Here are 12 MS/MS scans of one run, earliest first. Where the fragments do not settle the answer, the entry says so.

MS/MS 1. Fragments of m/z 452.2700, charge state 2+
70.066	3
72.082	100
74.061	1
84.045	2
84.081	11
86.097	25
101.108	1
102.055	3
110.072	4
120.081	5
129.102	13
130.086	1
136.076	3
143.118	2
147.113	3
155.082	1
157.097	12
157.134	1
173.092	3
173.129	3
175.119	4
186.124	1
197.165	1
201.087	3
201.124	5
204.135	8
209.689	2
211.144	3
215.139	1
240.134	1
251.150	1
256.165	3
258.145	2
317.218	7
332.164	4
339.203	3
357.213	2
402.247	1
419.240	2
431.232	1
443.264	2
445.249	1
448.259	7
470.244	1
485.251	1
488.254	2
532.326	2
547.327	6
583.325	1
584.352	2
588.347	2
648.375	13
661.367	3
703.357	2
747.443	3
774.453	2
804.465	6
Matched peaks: 147.113 y1, 204.135 y2, 317.218 y3, 448.259 y4, 547.327 y5, 648.375 y6, 747.443 y7, 804.465 y8, 157.097 b2, 256.165 b3, 357.213 b4, 130.086 y1-NH3, 186.124 y2-H2O, 431.232 y4-NH3, 339.203 b4-H2O, 129.102 a2, 443.264 parent-H2O++, 173.129 internal VT-CO, 201.124 internal VT, 240.134 internal GVT-H2O, 258.145 internal GVT, 332.164 internal TVM, 445.249 internal TVMI, 72.082 V immonium, 74.061 T immonium, 84.081 K-NH3 immonium, 86.097 L/I immonium, 101.108 K immonium
Rank 1: VGVTVMIGK
Match confidence: 99%
Monoisotopic mass: 902.5259 Da; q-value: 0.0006; Cleavage: one end was not made by the enzyme

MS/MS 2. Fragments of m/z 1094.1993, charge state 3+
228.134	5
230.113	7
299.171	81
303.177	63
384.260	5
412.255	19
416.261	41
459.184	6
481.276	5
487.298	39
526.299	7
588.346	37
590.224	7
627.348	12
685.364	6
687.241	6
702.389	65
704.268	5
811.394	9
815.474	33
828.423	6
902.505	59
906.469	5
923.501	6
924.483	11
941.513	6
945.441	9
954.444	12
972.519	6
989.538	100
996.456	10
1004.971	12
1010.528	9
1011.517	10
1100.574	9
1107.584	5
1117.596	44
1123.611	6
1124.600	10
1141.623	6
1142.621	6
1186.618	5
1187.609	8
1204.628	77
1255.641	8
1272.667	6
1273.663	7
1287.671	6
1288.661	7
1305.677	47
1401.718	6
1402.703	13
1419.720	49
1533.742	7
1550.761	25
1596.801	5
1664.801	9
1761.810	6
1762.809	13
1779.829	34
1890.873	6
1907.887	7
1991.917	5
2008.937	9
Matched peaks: 303.177 y2, 416.261 y3, 487.298 y4, 588.346 y5, 702.389 y6, 815.474 y7, 902.505 y8, 989.538 y9, 1117.596 y10, 1204.628 y11, 1305.677 y12, 1419.720 y13, 1550.761 y14, 1664.801 y15, 1779.829 y16, 1907.887 y17, 954.444 y17++, 2008.937 y18, 1004.971 y18++, 299.171 b3, 412.255 b4, 526.299 b5, 627.348 b6, 828.423 b8, 941.513 b9, 1141.623 b11, 1272.667 b12, 685.364 y6-NH3, 972.519 y9-NH3, 1100.574 y10-NH3, 1186.618 y11-H2O, 1187.609 y11-NH3, 1287.671 y12-H2O, 1401.718 y13-H2O, 1402.703 y13-NH3, 1533.742 y14-NH3, 1761.810 y16-H2O, 1762.809 y16-NH3, 1890.873 y17-NH3, 945.441 y17-H2O++, 1991.917 y18-NH3, 996.456 y18-NH3++, 811.394 b8-NH3, 923.501 b9-H2O, 924.483 b9-NH3, 1010.528 b10-H2O, 1011.517 b10-NH3, 1123.611 b11-H2O, 1124.600 b11-NH3, 1255.641 b12-NH3, 384.260 a4, 228.134 internal QV, 230.113 internal TQ, 459.184 internal TQN[Deamidated]N, 1142.621 b11 isotope, 1273.663 b12 isotope
Rank 1: AQVINTNSLSLMTQN[Deamidated]NMNTSQSSLNTAIQR
Match confidence: 70%
Could also be: AQVINTNSLSLMTQNN[Deamidated]MNTSQSSLNTAIQR, probability 20%

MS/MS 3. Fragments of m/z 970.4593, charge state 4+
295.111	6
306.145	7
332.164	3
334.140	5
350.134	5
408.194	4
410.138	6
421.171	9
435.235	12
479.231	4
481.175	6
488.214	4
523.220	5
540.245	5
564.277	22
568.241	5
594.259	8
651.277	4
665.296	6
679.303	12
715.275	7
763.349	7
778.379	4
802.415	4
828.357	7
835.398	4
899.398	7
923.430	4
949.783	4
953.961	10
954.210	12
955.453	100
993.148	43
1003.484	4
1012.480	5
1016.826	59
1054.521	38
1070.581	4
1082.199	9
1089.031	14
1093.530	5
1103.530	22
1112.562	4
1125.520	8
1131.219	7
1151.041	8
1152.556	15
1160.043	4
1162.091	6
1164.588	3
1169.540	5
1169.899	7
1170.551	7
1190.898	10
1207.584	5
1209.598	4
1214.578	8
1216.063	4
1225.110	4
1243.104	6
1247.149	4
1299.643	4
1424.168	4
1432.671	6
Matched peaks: 435.235 y3, 564.277 y4, 679.303 y5, 1125.520 y9, 763.349 y12++, 923.430 y23+++, 306.145 b3, 421.171 b4, 568.241 b5, 715.275 b6, 828.357 b7, 899.398 b8, 1012.480 b9, 1424.168 y24-H2O++, 651.277 b6-CH4SO, 835.398 b8-CH4SO, 1103.530 b20-NH3++, 540.245 a5, 953.961 parent-CH4SO++++, 332.164 internal M[Oxidation]LA, 334.140 internal ADF, 350.134 internal YAD, 408.194 internal FM[Oxidation]L, 410.138 internal DFM[Oxidation], 479.231 internal FM[Oxidation]LA, 481.175 internal ADFM[Oxidation], 523.220 internal DFM[Oxidation]L, 954.210 parent-CH4SO++++ isotope
Rank 1: AYADFM[Oxidation]LALPAMQEWIAGAREERDFLADDEPYR at M+2
Match confidence: 90%
Monoisotopic mass: 3875.7923 Da; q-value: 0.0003

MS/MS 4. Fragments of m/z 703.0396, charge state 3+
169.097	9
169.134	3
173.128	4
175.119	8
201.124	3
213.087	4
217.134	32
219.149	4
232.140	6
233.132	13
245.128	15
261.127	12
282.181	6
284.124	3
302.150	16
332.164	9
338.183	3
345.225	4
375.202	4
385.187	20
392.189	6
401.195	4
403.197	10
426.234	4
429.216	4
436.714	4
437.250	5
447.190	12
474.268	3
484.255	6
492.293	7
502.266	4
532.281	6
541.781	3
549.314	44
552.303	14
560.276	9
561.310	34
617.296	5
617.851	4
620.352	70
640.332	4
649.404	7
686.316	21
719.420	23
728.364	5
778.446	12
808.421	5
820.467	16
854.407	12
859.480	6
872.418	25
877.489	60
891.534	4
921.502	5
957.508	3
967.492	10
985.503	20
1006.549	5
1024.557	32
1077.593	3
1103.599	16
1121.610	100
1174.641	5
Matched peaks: 175.119 y1, 232.140 y2, 345.225 y3, 492.293 y4, 549.314 y5, 620.352 y6, 719.420 y7, 820.467 y8, 877.489 y9, 1024.557 y10, 1121.610 y11, 561.310 y11++, 617.851 y12++, 261.127 b2, 332.164 b3, 447.190 b4, 560.276 b5, 617.296 b6, 872.418 b9, 985.503 b10, 859.480 y9-H2O, 1006.549 y10-H2O, 1103.599 y11-H2O, 552.303 y11-H2O++, 640.332 b7-CH4SO, 686.316 b7-H2O, 808.421 b9-CH4SO, 854.407 b9-H2O, 921.502 b10-CH4SO, 967.492 b10-H2O, 233.132 a2, 532.281 a5, 957.508 a10, 169.097 internal PA, 173.128 internal TV-CO, 201.124 internal TV, 217.134 internal PF-CO, 245.128 internal PF, 282.181 internal PAL, 302.150 internal PFG, 375.202 internal VAGF, 403.197 internal PFGT, 502.266 internal PFGTV
Rank 1: M[Oxidation]LADLGSPALPFGTVAGFIGR at M+1
Match confidence: 99%
Monoisotopic mass: 2105.0979 Da; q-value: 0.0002

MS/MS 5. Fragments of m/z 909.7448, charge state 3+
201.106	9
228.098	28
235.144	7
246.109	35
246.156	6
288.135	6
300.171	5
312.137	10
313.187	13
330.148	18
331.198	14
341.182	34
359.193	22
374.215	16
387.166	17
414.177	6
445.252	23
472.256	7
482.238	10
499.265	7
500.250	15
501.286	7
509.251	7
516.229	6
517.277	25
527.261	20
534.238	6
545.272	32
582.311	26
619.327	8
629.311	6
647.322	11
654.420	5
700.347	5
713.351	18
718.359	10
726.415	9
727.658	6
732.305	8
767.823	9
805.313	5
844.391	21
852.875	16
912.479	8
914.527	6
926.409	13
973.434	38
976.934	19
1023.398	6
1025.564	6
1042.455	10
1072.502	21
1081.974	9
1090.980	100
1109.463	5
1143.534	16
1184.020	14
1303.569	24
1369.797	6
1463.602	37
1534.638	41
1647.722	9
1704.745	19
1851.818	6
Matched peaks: 246.156 y2, 374.215 y4, 445.252 y5, 582.311 y6, 713.351 y7, 844.391 y8, 973.434 y9, 1072.502 y10, 1143.534 y11, 1303.569 y12, 1463.602 y13, 732.305 y13++, 1534.638 y14, 767.823 y14++, 1647.722 y15, 1704.745 y16, 852.875 y16++, 1851.818 y17, 926.409 y17++, 976.934 y18++, 1042.455 y19++, 1090.980 y20++, 1184.020 y21++, 246.109 b3, 359.193 b4, 545.272 b5, 1081.974 y20-H2O++, 228.098 b3-H2O, 341.182 b4-H2O, 527.261 b5-H2O, 331.198 a4, 517.277 a5, 300.171 internal LW, 312.137 internal PMT-H2O, 330.148 internal PMT, 516.229 internal WPMT, 534.238 internal PMTFG, 647.322 internal PMTFGL
Rank 1: TGSLWPMTFGLAC[Carbamidomethyl]C[Carbamidomethyl]AVEMMHAGAAR at M+2
Match confidence: 99%
Monoisotopic mass: 2724.2103 Da; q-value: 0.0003

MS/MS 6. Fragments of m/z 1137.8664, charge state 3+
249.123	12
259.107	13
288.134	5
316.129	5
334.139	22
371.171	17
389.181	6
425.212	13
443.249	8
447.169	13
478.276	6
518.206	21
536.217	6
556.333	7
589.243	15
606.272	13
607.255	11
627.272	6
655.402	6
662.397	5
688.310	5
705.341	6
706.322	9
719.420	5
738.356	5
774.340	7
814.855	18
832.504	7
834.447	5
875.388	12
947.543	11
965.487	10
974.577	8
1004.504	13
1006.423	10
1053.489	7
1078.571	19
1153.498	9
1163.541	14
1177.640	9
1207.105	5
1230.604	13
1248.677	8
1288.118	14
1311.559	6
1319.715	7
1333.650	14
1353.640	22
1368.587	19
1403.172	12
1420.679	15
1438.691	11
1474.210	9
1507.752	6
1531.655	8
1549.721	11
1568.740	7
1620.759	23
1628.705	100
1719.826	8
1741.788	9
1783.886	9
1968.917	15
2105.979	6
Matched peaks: 425.212 y3, 627.272 y5, 774.340 y6, 875.388 y7, 1006.423 y8, 1153.498 y9, 1311.559 y11, 1368.587 y12, 1531.655 y13, 1628.705 y14, 814.855 y14++, 1741.788 y15, 1968.917 y18, 2105.979 y19, 1053.489 y19++, 1230.604 y23++, 1288.118 y24++, 1353.640 y25++, 1403.172 y26++, 1438.691 y27++, 1474.210 y28++, 334.139 b3, 536.217 b5, 607.255 b6, 706.322 b7, 1783.886 b18, 259.107 b2-H2O, 316.129 b3-H2O, 447.169 b4-H2O, 518.206 b5-H2O, 589.243 b6-H2O, 688.310 b7-H2O, 249.123 a2
Rank 1: EFGMAAVMN[Deamidated]GIALHGGLIPYGGTFMTFSDYSR
Match confidence: 99%
Monoisotopic mass: 3410.5774 Da; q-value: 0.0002

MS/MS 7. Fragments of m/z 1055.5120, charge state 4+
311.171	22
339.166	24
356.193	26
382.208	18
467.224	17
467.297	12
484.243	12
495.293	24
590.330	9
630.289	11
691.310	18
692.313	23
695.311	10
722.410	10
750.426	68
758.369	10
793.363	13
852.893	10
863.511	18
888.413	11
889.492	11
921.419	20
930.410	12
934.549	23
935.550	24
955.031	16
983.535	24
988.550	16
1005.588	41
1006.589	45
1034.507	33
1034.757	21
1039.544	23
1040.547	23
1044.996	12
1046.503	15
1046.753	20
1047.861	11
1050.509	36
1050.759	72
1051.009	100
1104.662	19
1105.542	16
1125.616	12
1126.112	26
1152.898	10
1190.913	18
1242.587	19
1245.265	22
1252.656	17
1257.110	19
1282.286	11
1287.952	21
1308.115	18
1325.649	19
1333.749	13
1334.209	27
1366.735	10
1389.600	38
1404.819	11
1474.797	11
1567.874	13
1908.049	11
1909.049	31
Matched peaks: 692.313 y6, 793.363 y7, 921.419 y8, 1034.507 y9, 1105.542 y10, 1242.587 y11, 852.893 y15++, 888.413 y16++, 1044.996 y19++, 1152.898 y30+++, 1190.913 y31+++, 1245.265 y32+++, 1287.952 y33+++, 1325.649 y34+++, 356.193 b3, 339.166 b3-NH3, 467.224 b4-NH3, 630.289 b5-NH3, 930.410 b7-NH3, 1050.509 parent-H2O++++, 1050.759 parent-NH3++++, 1051.009 parent-NH3++++ isotope
Rank 1: QNIQYNWMELERVPDVLAELASVEM[Oxidation]HAIQTSGNC[Carbamidomethyl]VR at M+2
Match confidence: 90%
Monoisotopic mass: 4216.0140 Da; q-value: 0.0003

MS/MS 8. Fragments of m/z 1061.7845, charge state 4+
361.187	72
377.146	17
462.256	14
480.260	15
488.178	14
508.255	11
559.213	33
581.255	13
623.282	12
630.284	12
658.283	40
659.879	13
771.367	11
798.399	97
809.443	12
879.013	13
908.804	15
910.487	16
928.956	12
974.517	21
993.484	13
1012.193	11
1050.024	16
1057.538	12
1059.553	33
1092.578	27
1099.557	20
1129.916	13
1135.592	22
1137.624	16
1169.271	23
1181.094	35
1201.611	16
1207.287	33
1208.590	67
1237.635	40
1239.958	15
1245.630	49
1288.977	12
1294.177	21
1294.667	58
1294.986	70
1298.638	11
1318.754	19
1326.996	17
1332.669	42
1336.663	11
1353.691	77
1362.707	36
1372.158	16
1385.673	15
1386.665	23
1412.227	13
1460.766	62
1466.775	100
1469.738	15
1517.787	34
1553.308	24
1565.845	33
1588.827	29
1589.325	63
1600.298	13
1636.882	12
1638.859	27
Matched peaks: 798.399 y7, 928.956 y15++, 993.484 y16++, 1050.024 y17++, 1099.557 y18++, 1181.094 y19++, 1237.635 y20++, 1294.177 y21++, 1362.707 y22++, 908.804 y22+++, 1412.227 y23++, 1460.766 y24++, 1517.787 y25++, 1012.193 y25+++, 1553.308 y26++, 1588.827 y27++, 1059.553 y27+++, 1092.578 y28+++, 1135.592 y29+++, 1169.271 y30+++, 1207.287 y31+++, 1245.630 y32+++, 1332.669 y34+++, 361.187 b3, 508.255 b4, 623.282 b5, 1353.691 y22-H2O++, 480.260 a4, 377.146 internal NFD, 581.255 internal PPEQE, 1294.667 y21++ isotope, 1589.325 y27++ isotope
Rank 1: VFNFDNTEVAANPVHLLYVLEQQIEREQFPPEQEAK at M+2
Match confidence: 95%
Monoisotopic mass: 4241.1069 Da; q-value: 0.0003

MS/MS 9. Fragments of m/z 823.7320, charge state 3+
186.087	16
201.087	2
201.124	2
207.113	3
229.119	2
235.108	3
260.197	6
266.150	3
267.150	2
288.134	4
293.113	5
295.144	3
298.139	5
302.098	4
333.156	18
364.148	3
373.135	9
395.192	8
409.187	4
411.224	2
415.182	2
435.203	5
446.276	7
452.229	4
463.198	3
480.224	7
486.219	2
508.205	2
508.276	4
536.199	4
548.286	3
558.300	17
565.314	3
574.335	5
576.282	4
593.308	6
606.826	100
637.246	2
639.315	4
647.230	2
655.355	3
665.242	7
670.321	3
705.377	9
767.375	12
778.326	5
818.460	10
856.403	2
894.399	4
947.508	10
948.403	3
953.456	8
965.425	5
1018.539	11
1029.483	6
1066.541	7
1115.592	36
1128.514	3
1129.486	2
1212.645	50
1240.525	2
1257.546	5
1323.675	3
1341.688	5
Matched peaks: 260.197 y2, 446.276 y3, 574.335 y4, 705.377 y5, 818.460 y6, 947.508 y7, 1018.539 y8, 1115.592 y9, 558.300 y9++, 1212.645 y10, 606.826 y10++, 1341.688 y11, 186.087 b2, 333.156 b3, 480.224 b4, 593.308 b5, 894.399 b8, 1257.546 b11, 1323.675 y11-H2O, 463.198 b4-NH3, 576.282 b5-NH3, 948.403 b9-NH3, 1240.525 b11-NH3, 452.229 a4, 565.314 a5, 201.087 internal EA, 201.124 internal LN[Deamidated]-CO, 207.113 internal AY-CO, 229.119 internal LN[Deamidated], 235.108 internal AY, 266.150 internal PPA, 267.150 internal FF-CO, 293.113 internal YE, 295.144 internal FF, 298.139 internal PAE, 302.098 internal N[Deamidated]GE, 364.148 internal EAY, 373.135 internal N[Deamidated]GEA, 395.192 internal EPPA, 409.187 internal NFF, 411.224 internal PAEL, 415.182 internal LN[Deamidated]GE, 508.276 internal PPAEL, 639.315 internal PPAELM, 670.321 internal PAELMQ
Rank 1: ANFFLN[Deamidated]GEAYEPPAELMQWLK
Match confidence: 95%
Monoisotopic mass: 2468.1722 Da; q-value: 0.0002

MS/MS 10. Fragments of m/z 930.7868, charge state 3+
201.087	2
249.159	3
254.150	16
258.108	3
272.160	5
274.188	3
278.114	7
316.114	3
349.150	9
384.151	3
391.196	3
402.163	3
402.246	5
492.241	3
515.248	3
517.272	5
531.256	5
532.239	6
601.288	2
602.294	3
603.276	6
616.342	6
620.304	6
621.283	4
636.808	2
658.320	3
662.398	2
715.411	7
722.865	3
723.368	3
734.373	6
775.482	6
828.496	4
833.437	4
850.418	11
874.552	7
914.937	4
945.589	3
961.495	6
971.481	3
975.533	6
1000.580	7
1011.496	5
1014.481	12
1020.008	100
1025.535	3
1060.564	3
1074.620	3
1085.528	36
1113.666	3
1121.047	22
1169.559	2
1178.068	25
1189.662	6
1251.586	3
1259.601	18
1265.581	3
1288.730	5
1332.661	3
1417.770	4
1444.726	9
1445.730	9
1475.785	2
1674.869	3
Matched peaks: 1014.481 y7, 850.418 y14++, 914.937 y15++, 971.481 y16++, 1020.008 y17++, 1085.528 y18++, 1121.047 y19++, 1178.068 y20++, 1259.601 y21++, 272.160 b3, 620.304 b6, 1011.496 y17-NH3++, 1169.559 y20-NH3++, 254.150 b3-H2O, 531.256 b5-H2O, 532.239 b5-NH3, 602.294 b6-H2O, 603.276 b6-NH3, 278.114 internal YN, 349.150 internal YNA, 391.196 internal IYN
Rank 1: ASIYNAMPLEGVMALVDFMREFER at M+1
Match confidence: 90%
Monoisotopic mass: 2788.3387 Da; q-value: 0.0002

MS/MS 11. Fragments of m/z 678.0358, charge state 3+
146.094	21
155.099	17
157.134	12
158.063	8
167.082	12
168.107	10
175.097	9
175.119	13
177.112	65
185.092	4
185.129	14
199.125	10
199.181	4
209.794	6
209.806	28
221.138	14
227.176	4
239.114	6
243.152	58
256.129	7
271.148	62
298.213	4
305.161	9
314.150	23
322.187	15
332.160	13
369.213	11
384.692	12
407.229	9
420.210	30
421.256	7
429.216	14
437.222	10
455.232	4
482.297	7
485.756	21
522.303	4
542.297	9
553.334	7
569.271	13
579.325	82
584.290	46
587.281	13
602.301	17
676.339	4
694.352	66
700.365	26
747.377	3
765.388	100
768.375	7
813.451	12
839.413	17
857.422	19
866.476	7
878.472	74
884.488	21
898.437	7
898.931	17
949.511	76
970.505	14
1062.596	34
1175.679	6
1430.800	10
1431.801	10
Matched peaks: 175.119 y1, 322.187 y2, 421.256 y3, 522.303 y4, 579.325 y5, 694.352 y6, 765.388 y7, 878.472 y8, 949.511 y9, 1062.596 y10, 1175.679 y11, 1430.800 y14, 158.063 b1, 271.148 b2, 455.232 b4, 602.301 b5, 857.422 b8, 970.505 b9, 305.161 y2-NH3, 676.339 y6-H2O, 747.377 y7-H2O, 437.222 b4-H2O, 584.290 b5-H2O, 768.375 b7-H2O, 839.413 b8-H2O, 243.152 a2, 157.134 internal AI-CO, 167.082 internal PS-H2O, 185.092 internal PS, 185.129 internal AI, 199.181 internal IL-CO, 227.176 internal IL, 256.129 internal PSA, 298.213 internal AIL, 314.150 internal PSF-H2O, 332.160 internal PSF, 369.213 internal PSAI, 429.216 internal PSFP, 482.297 internal PSAIL, 553.334 internal PSAILA, 587.281 internal PSFPSA, 1431.801 y14 isotope
Rank 1: [Delta:H(2)C(2)]-MLPSFPSAILALADGTVFR
Match confidence: 75%

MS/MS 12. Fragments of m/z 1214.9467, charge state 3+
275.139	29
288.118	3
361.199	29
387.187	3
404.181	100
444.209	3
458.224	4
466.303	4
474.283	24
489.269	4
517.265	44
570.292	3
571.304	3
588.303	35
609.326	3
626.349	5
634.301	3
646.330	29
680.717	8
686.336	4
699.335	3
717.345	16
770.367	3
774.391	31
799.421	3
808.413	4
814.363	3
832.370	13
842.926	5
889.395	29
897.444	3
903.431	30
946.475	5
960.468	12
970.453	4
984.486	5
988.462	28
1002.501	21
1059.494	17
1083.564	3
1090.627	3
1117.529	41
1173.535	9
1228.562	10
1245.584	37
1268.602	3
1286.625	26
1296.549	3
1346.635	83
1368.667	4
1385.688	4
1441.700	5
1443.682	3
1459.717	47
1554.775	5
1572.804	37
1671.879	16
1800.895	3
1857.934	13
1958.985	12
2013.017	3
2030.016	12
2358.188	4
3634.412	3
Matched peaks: 361.199 y2, 474.283 y3, 646.330 y5, 774.391 y6, 903.431 y7, 1002.501 y8, 1117.529 y9, 1245.584 y10, 1346.635 y11, 1459.717 y12, 1572.804 y13, 1671.879 y14, 1857.934 y16, 1958.985 y17, 2030.016 y18, 275.139 b2, 404.181 b3, 517.265 b4, 588.303 b5, 717.345 b6, 832.370 b7, 889.395 b8, 988.462 b9, 1059.494 b10, 1173.535 b11, 1286.625 b12, 1385.688 b13, 571.304 y4-H2O, 984.486 y8-H2O, 1228.562 y10-NH3, 1441.700 y12-H2O, 570.292 b5-H2O, 699.335 b6-H2O, 814.363 b7-H2O, 970.453 b9-H2O, 1368.667 b13-NH3, 489.269 a4, 960.468 a9, 288.118 internal TGE, 387.187 internal TGEV, 444.209 internal TQDV, 458.224 internal LTQD
Rank 1: [Delta:H(2)C(2)]-TFEIAEDGVANIVDLATGEVLLTQDVEQGDIWR
Match confidence: 90%
Monoisotopic mass: 3641.8101 Da; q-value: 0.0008

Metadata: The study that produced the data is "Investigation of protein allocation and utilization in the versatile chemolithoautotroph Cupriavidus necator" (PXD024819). Species of origin: Cupriavidus necator H16. The protease here was trypsin. Instrument used: Q Exactive HF. Fragmentation used: HCD.